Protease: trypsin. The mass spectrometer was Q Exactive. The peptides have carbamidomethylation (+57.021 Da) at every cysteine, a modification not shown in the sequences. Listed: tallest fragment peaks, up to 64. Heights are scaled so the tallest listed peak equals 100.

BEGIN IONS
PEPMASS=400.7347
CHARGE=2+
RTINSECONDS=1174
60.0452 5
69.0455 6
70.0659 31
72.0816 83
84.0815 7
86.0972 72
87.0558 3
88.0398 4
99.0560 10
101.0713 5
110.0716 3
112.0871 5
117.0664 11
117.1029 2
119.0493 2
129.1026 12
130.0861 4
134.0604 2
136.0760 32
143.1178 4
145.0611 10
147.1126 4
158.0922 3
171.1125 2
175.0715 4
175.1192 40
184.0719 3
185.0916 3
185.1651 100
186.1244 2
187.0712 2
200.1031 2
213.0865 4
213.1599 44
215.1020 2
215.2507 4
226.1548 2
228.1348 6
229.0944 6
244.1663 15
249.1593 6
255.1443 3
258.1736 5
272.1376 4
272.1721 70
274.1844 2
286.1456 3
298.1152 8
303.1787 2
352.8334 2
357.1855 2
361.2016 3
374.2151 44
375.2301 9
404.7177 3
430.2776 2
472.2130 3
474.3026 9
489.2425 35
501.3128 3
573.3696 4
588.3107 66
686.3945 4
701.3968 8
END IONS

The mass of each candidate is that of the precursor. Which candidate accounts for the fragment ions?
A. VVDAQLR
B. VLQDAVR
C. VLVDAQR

C - VLVDAQR. Matched ions (b and y): 2 for A, 5 for B and 7 for C.

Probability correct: 99%
Annotated peaks:
185.1651	a2
72.0816	immonium V
86.0972	immonium L/I
588.3107	y5
213.1599	b2
374.2151	y3
175.1192	y1
489.2425	y4
701.3968	y6
101.0713	immonium Q
112.0871	immonium R-NH3
88.0398	immonium D
158.0922	y1-NH3
472.2130	y4-NH3
215.1020	internal VD
357.1855	y3-NH3
200.1031	internal AQ
303.1787	y2
187.0712	internal DA